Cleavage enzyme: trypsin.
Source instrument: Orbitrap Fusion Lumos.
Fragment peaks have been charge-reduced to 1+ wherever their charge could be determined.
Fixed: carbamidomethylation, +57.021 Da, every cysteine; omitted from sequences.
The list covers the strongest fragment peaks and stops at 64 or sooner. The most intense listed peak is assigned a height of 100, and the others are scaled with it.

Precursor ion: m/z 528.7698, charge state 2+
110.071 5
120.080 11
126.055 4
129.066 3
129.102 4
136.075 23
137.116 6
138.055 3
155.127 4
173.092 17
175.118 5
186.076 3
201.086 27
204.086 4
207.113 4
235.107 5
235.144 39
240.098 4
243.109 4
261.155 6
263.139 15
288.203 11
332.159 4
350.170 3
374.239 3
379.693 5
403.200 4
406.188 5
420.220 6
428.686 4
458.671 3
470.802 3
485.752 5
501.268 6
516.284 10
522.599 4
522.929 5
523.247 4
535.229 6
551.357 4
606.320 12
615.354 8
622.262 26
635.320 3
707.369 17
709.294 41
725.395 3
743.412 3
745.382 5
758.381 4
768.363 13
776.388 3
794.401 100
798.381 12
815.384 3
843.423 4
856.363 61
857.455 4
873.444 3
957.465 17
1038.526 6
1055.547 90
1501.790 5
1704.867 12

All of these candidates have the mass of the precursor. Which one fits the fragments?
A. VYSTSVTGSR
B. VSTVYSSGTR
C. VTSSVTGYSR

It's A: VYSTSVTGSR. Matches (b and y ions) = 8 for A, 3 for B and 2 for C.

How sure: 99%
Marked peaks:
ion	m/z
y_8	794.401
a_2	235.144
immonium Y	136.075
y_9	957.465
y_7	707.369
b_2	263.139
y_6	606.320
y_4	420.220
y_1	175.118
b_3-18	332.159
y_8-18	776.388
b_3	350.170